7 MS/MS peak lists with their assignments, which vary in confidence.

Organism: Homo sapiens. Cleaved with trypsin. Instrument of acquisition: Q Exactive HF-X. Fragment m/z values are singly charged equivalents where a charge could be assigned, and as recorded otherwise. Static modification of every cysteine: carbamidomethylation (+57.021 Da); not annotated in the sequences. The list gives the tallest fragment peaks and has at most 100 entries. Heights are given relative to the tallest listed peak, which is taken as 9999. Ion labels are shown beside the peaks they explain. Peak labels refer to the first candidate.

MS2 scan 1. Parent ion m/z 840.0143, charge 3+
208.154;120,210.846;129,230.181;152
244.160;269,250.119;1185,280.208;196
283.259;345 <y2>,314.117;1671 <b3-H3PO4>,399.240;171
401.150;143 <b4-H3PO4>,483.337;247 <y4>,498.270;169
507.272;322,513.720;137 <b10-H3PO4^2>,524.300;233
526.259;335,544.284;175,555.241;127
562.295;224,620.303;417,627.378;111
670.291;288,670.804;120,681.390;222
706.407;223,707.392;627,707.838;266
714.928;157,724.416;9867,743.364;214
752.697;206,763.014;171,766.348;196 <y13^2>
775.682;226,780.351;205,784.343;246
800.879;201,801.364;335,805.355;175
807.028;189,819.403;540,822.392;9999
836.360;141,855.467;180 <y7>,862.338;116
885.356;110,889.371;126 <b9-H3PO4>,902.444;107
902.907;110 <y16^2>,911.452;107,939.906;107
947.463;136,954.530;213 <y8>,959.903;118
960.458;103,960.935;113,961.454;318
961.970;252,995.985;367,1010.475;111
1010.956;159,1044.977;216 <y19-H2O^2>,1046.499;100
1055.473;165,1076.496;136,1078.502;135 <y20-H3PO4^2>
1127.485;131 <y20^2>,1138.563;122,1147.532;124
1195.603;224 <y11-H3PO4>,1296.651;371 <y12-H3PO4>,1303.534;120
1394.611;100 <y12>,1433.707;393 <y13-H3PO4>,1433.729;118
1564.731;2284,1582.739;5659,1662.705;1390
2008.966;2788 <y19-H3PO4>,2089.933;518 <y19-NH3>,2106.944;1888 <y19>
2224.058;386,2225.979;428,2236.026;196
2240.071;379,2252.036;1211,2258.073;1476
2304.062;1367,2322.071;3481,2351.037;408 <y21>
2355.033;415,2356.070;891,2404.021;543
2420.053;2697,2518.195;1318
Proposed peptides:
- S[Phospho]PM[Oxidation]STNSSVHTGS[Phospho]DVEQDAEK[Label:2H(4)]K[Label:2H(4)] (80%)
- S[Phospho]PM[Oxidation]STNSSVHT[Phospho]GSDVEQDAEK[Label:2H(4)]K[Label:2H(4)] (15%)
The fragments leave the site open.
Protein: MYND-type zinc finger-containing chromatin reader ZMYND8 (ZMYND8, Q9ULU4)

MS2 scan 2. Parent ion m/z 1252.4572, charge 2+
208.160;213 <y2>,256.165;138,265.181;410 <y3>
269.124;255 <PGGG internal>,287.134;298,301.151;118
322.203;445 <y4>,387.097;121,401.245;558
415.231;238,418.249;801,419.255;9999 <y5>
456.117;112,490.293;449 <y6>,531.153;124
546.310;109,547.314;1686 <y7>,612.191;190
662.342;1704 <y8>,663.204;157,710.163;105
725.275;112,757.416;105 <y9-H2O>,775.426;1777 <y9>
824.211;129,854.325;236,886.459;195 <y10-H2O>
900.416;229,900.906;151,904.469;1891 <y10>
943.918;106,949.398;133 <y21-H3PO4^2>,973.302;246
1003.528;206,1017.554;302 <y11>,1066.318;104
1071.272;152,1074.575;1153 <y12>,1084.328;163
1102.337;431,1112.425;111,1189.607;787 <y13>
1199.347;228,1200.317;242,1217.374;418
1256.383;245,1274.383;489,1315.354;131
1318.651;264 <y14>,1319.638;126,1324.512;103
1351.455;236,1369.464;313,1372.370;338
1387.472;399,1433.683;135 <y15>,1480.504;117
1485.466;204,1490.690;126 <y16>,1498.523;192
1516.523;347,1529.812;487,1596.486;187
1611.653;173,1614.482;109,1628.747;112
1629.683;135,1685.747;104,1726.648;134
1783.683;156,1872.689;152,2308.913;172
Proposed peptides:
- CSSSSGGGS[Phospho]S[Phospho]GDEDGLELDGAPGGGK[Label:2H(4)] (15%)
- CS[Phospho]SSSGGGS[Phospho]SGDEDGLELDGAPGGGK[Label:2H(4)] (10%)
- CS[Phospho]SSSGGGSS[Phospho]GDEDGLELDGAPGGGK[Label:2H(4)] (10%)
- CSS[Phospho]SSGGGS[Phospho]SGDEDGLELDGAPGGGK[Label:2H(4)] (10%)
The fragments leave the site open.

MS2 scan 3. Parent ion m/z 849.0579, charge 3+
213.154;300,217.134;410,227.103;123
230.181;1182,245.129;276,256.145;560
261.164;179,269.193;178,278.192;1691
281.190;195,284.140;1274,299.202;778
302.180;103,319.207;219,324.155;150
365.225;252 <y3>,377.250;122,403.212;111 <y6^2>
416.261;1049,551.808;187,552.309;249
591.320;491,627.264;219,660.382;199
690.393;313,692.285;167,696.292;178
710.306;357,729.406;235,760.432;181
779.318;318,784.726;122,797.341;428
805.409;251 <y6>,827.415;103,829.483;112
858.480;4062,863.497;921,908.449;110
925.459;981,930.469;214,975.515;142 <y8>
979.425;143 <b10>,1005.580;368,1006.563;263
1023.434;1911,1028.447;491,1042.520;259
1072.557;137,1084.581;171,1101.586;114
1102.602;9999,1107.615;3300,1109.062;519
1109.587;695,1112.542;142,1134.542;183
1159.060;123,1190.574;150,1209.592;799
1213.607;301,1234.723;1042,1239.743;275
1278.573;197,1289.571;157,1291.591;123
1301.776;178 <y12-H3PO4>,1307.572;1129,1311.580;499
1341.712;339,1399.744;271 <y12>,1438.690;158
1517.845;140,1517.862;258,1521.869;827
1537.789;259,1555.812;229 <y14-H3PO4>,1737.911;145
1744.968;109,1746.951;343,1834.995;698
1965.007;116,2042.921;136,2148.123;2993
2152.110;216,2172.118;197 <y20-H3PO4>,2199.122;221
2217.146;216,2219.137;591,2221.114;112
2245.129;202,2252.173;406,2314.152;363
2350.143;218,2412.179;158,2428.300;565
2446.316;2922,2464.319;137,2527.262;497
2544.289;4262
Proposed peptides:
- AGM[Oxidation]SSNQSISS[Phospho]PVLDAVPR[Label:13C(6)]T[Phospho]PSR[Label:13C(6)] (25%)
- AGM[Oxidation]S[Phospho]SNQSISSPVLDAVPR[Label:13C(6)]T[Phospho]PSR[Label:13C(6)] (10%)
- AGM[Oxidation]SS[Phospho]NQSISSPVLDAVPR[Label:13C(6)]T[Phospho]PSR[Label:13C(6)] (5%)
The fragments leave the site open.

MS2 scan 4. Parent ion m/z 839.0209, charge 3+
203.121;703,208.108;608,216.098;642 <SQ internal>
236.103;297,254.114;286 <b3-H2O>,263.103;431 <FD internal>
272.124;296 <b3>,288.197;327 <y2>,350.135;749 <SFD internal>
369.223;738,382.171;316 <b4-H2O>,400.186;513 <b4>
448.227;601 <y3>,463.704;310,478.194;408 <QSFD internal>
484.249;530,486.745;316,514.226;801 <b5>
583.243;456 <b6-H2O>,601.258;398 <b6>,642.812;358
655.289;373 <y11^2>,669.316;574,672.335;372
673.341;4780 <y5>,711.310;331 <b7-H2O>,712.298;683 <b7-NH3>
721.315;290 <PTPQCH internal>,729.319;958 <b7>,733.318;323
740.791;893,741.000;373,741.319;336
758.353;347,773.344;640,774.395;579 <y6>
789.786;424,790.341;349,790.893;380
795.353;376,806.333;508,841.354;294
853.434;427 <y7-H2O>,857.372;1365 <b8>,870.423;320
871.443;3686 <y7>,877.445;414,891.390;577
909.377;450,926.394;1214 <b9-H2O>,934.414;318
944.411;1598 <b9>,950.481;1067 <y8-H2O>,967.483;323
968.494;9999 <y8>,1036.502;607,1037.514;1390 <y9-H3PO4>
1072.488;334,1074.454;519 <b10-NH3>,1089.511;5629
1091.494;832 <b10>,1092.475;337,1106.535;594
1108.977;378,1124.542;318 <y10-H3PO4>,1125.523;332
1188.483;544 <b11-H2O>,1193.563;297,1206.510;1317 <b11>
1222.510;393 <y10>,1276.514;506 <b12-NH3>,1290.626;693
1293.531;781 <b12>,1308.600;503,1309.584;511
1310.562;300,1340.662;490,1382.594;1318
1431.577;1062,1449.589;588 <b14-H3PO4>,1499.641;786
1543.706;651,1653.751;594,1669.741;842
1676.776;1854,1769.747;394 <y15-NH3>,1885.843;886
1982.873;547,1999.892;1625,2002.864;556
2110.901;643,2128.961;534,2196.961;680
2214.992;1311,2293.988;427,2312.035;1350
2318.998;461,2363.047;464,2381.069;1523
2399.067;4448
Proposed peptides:
- SPSQNSQQSFDSSS[Phospho]PPTPQCHK[Label:2H(4)] (95%)
Monoisotopic mass: 2514.0421 Da; Protein: Breakpoint cluster region protein (BCR, P11274); Order not shown by the fragments: S1-S3, S13-S14, P18-Q19, H21-K22

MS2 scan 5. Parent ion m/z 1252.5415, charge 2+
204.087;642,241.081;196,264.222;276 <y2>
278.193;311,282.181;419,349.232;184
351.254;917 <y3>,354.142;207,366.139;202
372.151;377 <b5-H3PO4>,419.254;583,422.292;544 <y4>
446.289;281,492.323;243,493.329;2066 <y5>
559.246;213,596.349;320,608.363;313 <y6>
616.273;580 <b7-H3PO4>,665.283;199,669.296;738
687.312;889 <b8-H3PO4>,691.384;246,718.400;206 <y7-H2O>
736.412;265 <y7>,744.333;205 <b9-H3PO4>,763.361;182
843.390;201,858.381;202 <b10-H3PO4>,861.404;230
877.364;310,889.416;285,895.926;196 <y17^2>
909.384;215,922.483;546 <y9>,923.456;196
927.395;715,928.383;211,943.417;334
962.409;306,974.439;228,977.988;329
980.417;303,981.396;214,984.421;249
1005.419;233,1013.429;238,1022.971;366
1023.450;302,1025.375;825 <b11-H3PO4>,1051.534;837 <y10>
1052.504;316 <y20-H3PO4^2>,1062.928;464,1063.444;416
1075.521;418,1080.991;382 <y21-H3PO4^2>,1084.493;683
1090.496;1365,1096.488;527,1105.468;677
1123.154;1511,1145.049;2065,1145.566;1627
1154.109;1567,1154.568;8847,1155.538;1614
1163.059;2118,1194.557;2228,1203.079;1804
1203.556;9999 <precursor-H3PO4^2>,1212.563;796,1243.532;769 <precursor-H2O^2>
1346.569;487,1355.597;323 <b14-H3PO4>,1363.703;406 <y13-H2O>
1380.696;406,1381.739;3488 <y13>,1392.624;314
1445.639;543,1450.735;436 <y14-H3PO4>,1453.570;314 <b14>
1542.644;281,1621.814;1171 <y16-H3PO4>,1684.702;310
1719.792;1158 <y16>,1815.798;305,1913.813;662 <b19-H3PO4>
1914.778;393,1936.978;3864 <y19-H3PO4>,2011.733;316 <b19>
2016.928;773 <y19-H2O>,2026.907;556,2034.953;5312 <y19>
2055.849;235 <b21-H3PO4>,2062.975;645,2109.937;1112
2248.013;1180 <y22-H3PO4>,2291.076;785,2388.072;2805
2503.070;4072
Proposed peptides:
- TGSGS[Phospho]PFAGNS[Phospho]PAR[Label:13C(6)]EGEQDAASLK[Label:2H(4)] (85%)
- T[Phospho]GSGSPFAGNS[Phospho]PAR[Label:13C(6)]EGEQDAASLK[Label:2H(4)] (5%)
The fragments leave the site open.
Monoisotopic mass: 2503.0663 Da; Protein: Zinc finger CCCH domain-containing protein 4 (ZC3H4, Q9UPT8); Order not shown by the fragments: T1-S5, P6-F7, G9-S11, P12-R14, G16-E17, L23-K24

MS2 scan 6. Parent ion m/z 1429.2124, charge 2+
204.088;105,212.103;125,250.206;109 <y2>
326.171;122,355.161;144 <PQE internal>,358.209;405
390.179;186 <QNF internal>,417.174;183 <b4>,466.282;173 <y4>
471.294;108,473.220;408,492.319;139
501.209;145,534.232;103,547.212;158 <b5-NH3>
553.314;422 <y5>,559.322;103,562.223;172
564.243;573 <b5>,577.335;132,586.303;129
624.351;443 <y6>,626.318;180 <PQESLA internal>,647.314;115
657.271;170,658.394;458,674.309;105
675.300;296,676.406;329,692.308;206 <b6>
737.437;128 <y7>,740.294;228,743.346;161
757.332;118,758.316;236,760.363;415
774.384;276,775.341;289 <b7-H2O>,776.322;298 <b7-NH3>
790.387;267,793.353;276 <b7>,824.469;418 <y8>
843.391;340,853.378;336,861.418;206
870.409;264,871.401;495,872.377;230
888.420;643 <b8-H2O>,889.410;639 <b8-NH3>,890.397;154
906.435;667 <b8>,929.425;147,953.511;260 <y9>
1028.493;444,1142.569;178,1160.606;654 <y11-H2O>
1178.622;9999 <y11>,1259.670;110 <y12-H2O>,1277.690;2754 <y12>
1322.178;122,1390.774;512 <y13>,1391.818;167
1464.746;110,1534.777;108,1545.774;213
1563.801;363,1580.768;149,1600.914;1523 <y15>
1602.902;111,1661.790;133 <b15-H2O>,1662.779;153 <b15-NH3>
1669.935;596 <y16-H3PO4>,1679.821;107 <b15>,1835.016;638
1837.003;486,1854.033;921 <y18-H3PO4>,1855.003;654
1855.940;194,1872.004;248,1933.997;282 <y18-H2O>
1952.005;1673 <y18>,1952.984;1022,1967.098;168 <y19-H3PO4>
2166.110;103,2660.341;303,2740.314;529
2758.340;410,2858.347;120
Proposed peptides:
- SSQNFQTLPSS[Phospho]PLLVPQESLASSEVK[Label:2H(4)] (95%)
Monoisotopic mass: 2856.4096 Da; Protein: Isoform 3 of E3 SUMO-protein ligase ZNF451 (ZNF451, Q9Y4E5-4); Order not shown by the fragments: S1-N4, P9-S11, P12-L13, P16-Q17, S23-E24, V25-K26

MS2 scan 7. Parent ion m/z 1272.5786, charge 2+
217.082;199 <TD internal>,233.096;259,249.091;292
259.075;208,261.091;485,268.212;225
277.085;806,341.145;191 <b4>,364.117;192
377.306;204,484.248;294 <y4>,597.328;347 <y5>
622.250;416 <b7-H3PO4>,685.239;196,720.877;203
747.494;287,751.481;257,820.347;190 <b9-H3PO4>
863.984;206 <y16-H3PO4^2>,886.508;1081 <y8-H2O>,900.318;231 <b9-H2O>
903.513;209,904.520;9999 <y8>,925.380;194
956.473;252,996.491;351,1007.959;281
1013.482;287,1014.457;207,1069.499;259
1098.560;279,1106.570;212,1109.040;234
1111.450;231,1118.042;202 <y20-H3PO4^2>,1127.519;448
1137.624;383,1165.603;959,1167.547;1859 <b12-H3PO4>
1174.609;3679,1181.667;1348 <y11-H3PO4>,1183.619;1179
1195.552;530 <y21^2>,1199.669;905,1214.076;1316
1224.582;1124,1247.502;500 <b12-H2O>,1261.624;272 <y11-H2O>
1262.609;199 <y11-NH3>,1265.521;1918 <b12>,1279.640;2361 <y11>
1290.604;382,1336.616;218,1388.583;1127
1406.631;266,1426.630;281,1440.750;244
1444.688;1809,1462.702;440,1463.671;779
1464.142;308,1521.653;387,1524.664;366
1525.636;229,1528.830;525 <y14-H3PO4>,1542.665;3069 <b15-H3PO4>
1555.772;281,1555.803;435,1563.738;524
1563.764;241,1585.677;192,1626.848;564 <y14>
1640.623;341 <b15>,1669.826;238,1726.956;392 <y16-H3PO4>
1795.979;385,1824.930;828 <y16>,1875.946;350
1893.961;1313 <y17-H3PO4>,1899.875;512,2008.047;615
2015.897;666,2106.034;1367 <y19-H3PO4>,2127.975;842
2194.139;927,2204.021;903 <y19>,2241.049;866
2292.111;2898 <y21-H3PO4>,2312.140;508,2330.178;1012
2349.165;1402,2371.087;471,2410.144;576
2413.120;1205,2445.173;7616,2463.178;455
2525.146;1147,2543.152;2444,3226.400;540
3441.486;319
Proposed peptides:
- GPGEPDS[Phospho]PTPLHPPT[Phospho]PPILSTDR[Label:13C(6)] (90%)
Monoisotopic mass: 2543.1442 Da; Protein: Histone-lysine N-methyltransferase 2A (KMT2A, Q03164); Order not shown by the fragments: G1-P2, G3-E4, P5-S7, P8-T9, P10-H12, P13-T15, P16-I18, S20-R23